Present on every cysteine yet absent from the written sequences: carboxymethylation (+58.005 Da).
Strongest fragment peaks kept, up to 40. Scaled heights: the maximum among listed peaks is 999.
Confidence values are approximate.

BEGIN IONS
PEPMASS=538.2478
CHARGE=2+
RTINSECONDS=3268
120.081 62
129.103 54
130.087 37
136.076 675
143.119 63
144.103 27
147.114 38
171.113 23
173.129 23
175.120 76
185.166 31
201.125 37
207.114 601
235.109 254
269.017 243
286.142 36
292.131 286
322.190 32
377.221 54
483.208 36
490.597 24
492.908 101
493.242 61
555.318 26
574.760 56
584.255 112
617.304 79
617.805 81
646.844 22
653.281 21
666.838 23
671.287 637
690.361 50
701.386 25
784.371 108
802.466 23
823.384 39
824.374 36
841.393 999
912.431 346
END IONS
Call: YAGLSTCFR
Probability correct: 0.99
Close rivals: none
Modifications: only the fixed ones
Error: +0.6 ppm
Matched intensity: 80%
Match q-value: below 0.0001
Organism: Mus musculus
Measured neutral mass: 1074.481 Da
Stretches of unproven order: none
Labelled peaks: 120.081 imm. F, 136.076 imm. Y, 143.119 internal GL-CO, 171.113 internal GL, 173.129 internal LS-CO, 175.120 y1, 201.125 internal LS, 207.114 a2, 235.109 b2, 292.131 b3, 322.190 y2, 483.208 y3, 584.255 y4, 653.281 y5-H2O, 671.287 y5, 784.371 y6, 823.384 y7-H2O, 824.374 y7-NH3, 841.393 y7, 912.431 y8

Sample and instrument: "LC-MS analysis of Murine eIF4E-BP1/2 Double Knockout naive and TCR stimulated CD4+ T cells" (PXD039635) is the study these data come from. The specimen is from Mus musculus. The protein sample was treated with trypsin for digestion. The experiment used Orbitrap Fusion as its mass spectrometer.